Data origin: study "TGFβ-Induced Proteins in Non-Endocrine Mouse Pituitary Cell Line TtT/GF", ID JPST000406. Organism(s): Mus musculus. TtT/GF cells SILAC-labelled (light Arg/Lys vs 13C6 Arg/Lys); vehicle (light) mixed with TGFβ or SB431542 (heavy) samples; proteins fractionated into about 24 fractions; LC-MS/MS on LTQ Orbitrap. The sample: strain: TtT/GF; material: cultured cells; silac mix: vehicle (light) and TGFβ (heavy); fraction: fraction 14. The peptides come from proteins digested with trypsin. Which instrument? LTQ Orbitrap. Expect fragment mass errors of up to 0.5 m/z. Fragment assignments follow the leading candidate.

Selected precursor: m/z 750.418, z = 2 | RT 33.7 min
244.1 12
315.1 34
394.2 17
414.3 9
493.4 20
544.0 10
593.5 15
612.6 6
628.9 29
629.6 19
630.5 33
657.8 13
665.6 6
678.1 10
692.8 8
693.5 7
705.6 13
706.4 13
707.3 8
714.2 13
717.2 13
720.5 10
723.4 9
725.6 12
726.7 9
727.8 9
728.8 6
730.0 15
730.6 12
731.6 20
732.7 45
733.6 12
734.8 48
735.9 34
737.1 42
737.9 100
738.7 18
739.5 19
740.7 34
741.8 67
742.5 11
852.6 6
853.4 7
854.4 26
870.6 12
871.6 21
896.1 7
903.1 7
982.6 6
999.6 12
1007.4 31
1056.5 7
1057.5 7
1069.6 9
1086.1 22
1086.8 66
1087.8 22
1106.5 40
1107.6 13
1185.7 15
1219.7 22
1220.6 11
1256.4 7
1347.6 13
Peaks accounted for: 394.2 y(3) +LQK[+6.0201]; 493.4 y(4) +V; 630.5 y(5) +H; 871.6 y(7) +QI; 999.6 y(8) +Q; 1086.8 y(9) +S; 544.0 y(9)^2+; 1185.7 y(10) +V; 593.5 y(10)^2+; 628.9 y(11)^2+ +A; 244.1 b(2) +NE; 315.1 b(3) +A; 414.3 b(4) +V; 870.6 b(8); 1007.4 b(9) +H; 1106.5 b(10) +V; 1219.7 b(11) +L; 1347.6 b(12) +Q; 982.6 y(8)-NH3; 1069.6 y(9)-NH3; 739.5 b(7)-H2O; 852.6 b(8)-H2O; 853.4 b(8)-NH3; 741.8 parent-H2O^2+; 1087.8 y(9) isotope; 1107.6 b(10) isotope; 1220.6 b(11) isotope
Rank 1: NEAVSQQIHVLQK[+6.0201] (near certain, 99%)
Elemental formula: C58[13C]6H108N20O21 | Monoisotopic mass: 1498.8199 Da | Explained intensity: 46% | Protein: Ectopic P granules protein 5 homolog (Epg5, Q80TA9) | Protein positions: 1603-1615 | Organism: Mus musculus | Order taken from the database: N1-E2, Q7-I8